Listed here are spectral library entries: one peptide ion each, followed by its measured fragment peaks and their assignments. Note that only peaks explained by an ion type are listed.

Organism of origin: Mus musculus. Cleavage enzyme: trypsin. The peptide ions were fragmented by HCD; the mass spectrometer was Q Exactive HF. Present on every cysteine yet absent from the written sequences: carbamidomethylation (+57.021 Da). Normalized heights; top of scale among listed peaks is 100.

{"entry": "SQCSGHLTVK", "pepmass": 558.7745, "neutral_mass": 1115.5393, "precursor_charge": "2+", "mzs": [129.102,130.085,147.112,216.097,347.228,451.229,654.390,741.422,901.451], "intensities": [85,41,65,100,23,22,21,34,92], "ion": ["y1-H2O","y1-NH3","y1","b2","y3","y8^2","y6","y7","y8"]}
Chance of being right: 99%